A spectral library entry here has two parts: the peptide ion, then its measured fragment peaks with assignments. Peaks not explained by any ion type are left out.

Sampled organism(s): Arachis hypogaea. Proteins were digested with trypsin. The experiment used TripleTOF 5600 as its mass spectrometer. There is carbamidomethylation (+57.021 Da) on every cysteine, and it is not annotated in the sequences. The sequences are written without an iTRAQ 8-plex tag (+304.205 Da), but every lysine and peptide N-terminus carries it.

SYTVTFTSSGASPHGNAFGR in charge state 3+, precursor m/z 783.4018
175.120; 21 "y1"
392.243; 39 "b1"
537.298; 25 "b2-H2O"
555.311; 31 "b2"
621.310; 73 "y6"
638.353; 29 "b3-H2O"
656.349; 34 "b3"
755.415; 34 "b4"
758.374; 24 "y7"
838.453; 55 "b5-H2O"
855.416; 100 "y8"
856.463; 63 "b5"
1013.505; 18 "y10"
1157.540; 28 "y12"
1345.649; 30 "y14"
Estimated confidence: 99%

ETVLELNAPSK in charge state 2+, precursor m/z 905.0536
305.210; 33 "whole tag"
434.255; 100 "b1"
451.312; 29 "y1"
517.288; 15 "b2-H2O"
538.355; 11 "y2"
606.377; 20 "a3"
616.363; 45 "b3-H2O"
634.364; 33 "b3"
635.395; 80 "y3"
706.445; 24 "y4"
747.459; 36 "b4"
820.479; 23 "y5"
876.506; 36 "b5"
896.031; 28 "parent-H2O 2+"
933.554; 12 "y6"
989.574; 17 "b6"
1062.616; 15 "y7"
1103.616; 14 "b7"
1174.677; 88 "b8"
1274.762; 12 "y9"
1375.792; 32 "y10"
Estimated confidence: 99%